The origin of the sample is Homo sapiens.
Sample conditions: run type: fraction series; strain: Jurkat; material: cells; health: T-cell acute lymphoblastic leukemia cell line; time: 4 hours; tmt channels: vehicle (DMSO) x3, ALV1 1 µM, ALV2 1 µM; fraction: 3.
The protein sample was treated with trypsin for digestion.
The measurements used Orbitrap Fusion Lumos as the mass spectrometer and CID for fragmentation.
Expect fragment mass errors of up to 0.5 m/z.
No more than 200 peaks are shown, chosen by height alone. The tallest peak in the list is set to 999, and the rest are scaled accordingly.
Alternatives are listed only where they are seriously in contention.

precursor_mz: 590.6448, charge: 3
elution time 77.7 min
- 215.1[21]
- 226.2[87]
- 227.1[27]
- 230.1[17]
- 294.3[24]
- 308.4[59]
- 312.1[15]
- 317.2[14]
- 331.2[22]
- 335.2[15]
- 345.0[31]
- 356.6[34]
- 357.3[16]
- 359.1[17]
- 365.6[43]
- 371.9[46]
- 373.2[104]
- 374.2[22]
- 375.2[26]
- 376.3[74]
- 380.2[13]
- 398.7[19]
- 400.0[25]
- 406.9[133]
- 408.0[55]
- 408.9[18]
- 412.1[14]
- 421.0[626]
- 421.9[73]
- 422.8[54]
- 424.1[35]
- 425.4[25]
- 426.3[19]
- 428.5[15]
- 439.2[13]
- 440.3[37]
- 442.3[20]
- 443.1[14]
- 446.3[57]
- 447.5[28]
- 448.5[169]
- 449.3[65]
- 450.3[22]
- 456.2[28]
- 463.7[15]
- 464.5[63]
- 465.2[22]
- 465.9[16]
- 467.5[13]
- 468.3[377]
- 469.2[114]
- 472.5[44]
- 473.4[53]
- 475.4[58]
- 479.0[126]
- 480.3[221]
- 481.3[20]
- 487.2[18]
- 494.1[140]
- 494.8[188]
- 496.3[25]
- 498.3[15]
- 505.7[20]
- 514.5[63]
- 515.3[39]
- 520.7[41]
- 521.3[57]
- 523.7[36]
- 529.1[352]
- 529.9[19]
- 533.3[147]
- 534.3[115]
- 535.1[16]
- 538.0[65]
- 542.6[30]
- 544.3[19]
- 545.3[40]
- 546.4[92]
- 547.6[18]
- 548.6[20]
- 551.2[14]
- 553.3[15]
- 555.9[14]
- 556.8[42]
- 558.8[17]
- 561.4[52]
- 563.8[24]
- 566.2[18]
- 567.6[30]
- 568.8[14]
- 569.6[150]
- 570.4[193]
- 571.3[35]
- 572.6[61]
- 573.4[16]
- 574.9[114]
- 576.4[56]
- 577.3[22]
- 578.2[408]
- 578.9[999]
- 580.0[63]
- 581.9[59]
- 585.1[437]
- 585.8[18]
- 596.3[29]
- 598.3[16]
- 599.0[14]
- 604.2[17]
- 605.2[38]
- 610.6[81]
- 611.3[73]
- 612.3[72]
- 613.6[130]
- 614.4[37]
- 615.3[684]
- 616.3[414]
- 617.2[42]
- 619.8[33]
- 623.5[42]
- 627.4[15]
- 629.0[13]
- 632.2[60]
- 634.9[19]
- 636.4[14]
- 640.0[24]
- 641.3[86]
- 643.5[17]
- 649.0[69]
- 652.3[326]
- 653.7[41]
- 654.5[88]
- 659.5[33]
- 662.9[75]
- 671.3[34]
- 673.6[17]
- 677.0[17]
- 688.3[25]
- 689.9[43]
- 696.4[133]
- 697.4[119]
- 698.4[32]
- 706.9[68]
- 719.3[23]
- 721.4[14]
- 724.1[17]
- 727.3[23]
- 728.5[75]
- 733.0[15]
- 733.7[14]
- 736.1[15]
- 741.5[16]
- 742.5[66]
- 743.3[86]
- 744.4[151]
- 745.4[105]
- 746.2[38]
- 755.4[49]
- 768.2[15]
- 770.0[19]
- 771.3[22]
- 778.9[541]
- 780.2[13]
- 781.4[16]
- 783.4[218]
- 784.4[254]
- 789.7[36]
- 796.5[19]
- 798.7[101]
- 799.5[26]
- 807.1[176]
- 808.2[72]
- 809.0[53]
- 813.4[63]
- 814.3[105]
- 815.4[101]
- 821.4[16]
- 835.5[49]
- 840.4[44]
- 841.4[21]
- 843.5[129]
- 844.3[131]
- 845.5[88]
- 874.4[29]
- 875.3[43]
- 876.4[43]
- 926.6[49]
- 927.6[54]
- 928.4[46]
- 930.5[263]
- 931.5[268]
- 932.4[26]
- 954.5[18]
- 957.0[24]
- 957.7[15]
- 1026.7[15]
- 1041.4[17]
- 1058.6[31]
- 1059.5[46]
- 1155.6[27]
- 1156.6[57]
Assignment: (tmt)-THFPQFSYSASIR, 99%
Molecular formula: C79[13C]4H121N20[15N]O22 | Precursor error: +1.5 ppm | Backbone bonds with an ion: 11 of 12 | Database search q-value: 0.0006 | Species: Homo sapiens
Fragment matches: 375.2 y(3) +SIR, 446.3 y(4) +A, 533.3 y(5) +S, 696.4 y(6) +Y, 783.4 y(7) +S, 930.5 y(8) +F, 1058.6 y(9) +Q, 1155.6 y(10) +P, 578.2 y(10)^2, 652.3 y(11)^2 +F, 331.2 b(1) +(tmt)-T, 468.3 b(2) +H, 615.3 b(3) +F, 840.4 b(5) +PQ, 421.0 b(5)^2, 494.1 b(6)^2 +F, 798.7 b(12)^2, 610.6 b(8)-H2O^2, 440.3 a(2), 469.2 b(2) 13C, 841.4 b(5) 13C